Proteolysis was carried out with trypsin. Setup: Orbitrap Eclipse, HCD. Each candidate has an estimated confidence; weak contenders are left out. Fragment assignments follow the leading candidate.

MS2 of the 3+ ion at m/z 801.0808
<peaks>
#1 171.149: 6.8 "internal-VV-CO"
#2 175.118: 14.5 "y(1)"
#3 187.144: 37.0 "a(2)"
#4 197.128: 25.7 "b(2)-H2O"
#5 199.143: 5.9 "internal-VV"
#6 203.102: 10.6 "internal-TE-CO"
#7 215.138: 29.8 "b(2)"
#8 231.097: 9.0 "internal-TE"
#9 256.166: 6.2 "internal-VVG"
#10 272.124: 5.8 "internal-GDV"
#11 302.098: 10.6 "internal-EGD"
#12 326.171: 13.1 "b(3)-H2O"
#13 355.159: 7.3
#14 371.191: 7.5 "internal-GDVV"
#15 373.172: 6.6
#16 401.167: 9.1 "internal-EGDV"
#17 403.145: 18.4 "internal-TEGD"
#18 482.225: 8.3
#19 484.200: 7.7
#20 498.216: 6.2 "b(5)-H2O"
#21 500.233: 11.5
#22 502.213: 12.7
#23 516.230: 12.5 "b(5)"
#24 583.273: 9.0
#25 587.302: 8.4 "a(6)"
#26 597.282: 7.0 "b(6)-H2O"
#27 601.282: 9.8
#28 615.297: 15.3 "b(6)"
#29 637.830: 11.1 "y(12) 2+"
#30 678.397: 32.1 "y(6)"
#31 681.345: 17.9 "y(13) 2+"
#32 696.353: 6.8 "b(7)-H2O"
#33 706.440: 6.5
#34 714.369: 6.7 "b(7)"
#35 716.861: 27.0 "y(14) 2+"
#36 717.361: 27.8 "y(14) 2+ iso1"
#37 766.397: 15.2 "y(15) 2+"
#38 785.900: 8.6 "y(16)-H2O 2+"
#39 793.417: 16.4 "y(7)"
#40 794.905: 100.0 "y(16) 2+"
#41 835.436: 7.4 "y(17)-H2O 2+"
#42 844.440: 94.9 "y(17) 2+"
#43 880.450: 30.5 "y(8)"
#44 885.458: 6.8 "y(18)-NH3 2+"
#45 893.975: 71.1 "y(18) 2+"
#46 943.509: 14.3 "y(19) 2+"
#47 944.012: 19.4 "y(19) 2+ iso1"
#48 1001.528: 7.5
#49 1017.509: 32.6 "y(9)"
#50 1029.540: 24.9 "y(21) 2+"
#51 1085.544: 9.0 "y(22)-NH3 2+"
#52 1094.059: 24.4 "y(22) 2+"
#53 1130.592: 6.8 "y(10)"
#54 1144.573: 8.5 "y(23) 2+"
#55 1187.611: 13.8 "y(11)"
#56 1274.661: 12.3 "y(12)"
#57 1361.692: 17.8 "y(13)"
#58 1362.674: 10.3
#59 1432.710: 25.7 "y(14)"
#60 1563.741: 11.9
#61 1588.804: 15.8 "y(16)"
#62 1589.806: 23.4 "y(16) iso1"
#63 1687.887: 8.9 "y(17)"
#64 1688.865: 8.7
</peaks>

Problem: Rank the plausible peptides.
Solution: {"ITEGDVVVGVASSGLHSN[Deamidated]GFSLVR": 0.98}

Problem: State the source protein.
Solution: Trifunctional purine biosynthetic protein adenosine-3 (Gart, G3GT56), residues 605 to 628 (shared; other genes: 1).

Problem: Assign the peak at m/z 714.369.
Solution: Peak m/z 714.369 -> b(7): the first 7 residues (ITEGDVV), charge 1+.

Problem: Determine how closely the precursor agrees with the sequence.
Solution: The calculated m/z equals 801.0834; accordingly, the error equals -3.3 ppm.